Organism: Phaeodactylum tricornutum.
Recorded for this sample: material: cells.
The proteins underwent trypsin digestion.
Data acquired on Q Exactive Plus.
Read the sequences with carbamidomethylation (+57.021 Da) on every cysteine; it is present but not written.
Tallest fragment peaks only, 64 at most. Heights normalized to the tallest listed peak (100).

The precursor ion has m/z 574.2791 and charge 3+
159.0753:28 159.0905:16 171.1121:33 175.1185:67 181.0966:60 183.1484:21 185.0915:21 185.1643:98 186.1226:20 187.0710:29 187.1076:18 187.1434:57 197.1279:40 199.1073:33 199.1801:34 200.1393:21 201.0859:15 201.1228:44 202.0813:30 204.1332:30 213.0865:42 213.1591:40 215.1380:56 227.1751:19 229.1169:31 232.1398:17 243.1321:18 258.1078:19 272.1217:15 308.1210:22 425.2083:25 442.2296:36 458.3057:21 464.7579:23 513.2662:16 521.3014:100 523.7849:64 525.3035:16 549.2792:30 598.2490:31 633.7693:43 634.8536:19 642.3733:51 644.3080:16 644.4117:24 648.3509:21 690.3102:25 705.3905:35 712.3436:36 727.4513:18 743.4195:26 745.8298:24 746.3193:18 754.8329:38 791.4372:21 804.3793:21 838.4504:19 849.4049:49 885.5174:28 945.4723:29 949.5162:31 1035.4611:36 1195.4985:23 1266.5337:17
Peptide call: IVELACGEHYTLCR
Confidence in the match: 99%
Monoisotopic mass: 1719.8073 Da
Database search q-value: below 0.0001
Species: Phaeodactylum tricornutum
Order taken from the database: I1-V2, G7-E8, T11-C13
Fragment ions: 175.1185 -> y1, 549.2792 -> y4, 712.3436 -> y5, 849.4049 -> y6, 425.2083 -> y6++, 1035.4611 -> y8, 1195.4985 -> y9, 598.2490 -> y9++, 1266.5337 -> y10, 633.7693 -> y10++, 690.3102 -> y11++, 754.8329 -> y12++, 213.1591 -> b2, 745.8298 -> y12-H2O++, 746.3193 -> y12-NH3++, 185.1643 -> a2